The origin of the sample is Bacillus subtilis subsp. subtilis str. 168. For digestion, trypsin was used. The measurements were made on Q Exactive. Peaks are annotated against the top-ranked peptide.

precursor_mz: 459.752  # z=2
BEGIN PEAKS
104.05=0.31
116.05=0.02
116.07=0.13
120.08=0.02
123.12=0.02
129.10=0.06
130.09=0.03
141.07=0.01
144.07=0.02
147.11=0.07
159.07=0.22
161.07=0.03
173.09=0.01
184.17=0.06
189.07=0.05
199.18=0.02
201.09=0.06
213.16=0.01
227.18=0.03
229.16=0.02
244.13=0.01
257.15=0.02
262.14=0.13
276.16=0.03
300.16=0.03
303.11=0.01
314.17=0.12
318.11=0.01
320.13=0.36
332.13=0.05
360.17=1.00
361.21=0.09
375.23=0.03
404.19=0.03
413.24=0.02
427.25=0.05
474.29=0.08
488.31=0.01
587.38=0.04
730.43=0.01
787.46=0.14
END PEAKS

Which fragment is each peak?
m/z 147.11: y1 +K
m/z 262.14: y2 +D
m/z 361.21: y3 +V
m/z 474.29: y4 +I
m/z 587.38: y5 +I
m/z 730.43: y6 +E[Methyl]
m/z 787.46: y7 +G
m/z 189.07: b2 +MG
m/z 332.13: b3 +E[Methyl]
m/z 129.10: y1-H2O
m/z 130.09: y1-NH3
m/z 244.13: y2-H2O
m/z 161.07: a2
m/z 314.17: internal GE[Methyl]I
m/z 427.25: internal GE[Methyl]II
m/z 104.05: imm M

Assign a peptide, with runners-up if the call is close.
MGE[Methyl]IIVDK (0.90)

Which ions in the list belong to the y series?
y1, y2, y3, y4, y5, y6 and y7.

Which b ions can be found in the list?
b2 and b3.

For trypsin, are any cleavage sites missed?
The peptide contains none.